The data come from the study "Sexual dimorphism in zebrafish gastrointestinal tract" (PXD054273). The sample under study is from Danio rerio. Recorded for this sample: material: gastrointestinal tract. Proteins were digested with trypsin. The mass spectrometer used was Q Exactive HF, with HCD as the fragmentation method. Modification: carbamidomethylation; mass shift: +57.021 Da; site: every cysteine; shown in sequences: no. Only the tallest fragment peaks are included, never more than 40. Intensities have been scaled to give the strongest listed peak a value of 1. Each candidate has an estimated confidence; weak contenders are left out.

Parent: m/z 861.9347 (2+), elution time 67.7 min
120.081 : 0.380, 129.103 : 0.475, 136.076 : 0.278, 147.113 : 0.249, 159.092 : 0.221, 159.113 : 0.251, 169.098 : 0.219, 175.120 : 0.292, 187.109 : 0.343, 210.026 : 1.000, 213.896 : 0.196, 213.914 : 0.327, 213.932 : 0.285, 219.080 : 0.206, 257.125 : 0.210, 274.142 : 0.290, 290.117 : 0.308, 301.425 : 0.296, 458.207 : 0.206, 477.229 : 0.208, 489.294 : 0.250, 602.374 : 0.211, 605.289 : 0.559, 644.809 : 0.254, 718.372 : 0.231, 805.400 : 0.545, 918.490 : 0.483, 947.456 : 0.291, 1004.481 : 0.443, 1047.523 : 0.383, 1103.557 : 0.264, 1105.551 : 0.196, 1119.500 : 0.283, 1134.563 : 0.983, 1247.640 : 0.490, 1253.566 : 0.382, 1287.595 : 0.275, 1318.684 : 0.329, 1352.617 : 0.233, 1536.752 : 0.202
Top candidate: SVSMALSELSLGAGGDTK
Match confidence: 99%
Competing matches: -
Modifications: none
Monoisotopic mass: 1721.8506 Da
Precursor error: +2.5 ppm
Intensity explained: 51%
Bond coverage: 12 of 17
Stretches of unproven order: S1-V2, G12-A13, G14-T17
What each peak is: 147.11 y1, 477.23 y5, 605.29 y7, 718.37 y8, 805.40 y9, 918.49 y10, 1047.52 y11, 1134.56 y12, 1247.64 y13, 1318.68 y14, 1536.75 y16, 187.11 b2, 274.14 b3, 129.10 y1-H2O, 169.10 b2-H2O, 458.21 b5-H2O, 159.11 a2, 219.08 SM internal, 290.12 SMA internal